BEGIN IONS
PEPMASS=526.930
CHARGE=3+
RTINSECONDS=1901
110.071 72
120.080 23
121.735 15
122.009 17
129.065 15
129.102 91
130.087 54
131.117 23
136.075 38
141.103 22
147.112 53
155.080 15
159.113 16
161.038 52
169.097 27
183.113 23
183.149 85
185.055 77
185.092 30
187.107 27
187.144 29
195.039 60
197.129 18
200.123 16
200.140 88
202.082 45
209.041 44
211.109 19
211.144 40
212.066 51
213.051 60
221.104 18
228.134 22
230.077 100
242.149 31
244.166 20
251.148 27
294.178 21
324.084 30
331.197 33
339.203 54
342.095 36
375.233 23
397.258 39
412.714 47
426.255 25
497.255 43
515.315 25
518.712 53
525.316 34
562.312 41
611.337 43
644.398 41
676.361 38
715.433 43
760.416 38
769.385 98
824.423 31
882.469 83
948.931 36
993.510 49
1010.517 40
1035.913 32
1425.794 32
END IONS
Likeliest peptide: DNEPLQIDEQHLK
Probability correct: 99%
Mods: none
Formula: C67H107N19O25
Monoisotopic mass: 1577.7686 Da
Explained intensity: 41%
Bond coverage: 8 of 12
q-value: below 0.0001
Source protein: LOW QUALITY PROTEIN: obscurin-like (LOC103507575, A0A3Q0IPJ2)
Order taken from the database: D1-N2, E3-P4, D8-E9, H11-L12
Fragment ions: y1 at 147.112; y3 at 397.258; y4 at 525.316; y6 at 769.385; y7 at 882.469; y8 at 1010.517; y9++ at 562.312; b2 at 230.077; y1-H2O at 129.102; y1-NH3 at 130.087; y8-NH3 at 993.510; y8-NH3++ at 497.255; b2-H2O at 212.066; b2-NH3 at 213.051; b3-NH3 at 342.095; a2 at 202.082; PLQ internal at 339.203; H immonium at 110.071

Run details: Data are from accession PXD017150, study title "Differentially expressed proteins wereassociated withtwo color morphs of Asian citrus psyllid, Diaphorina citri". Organism: Diaphorina citri. Proteins were proteolysed with trypsin. Spectra from Q Exactive.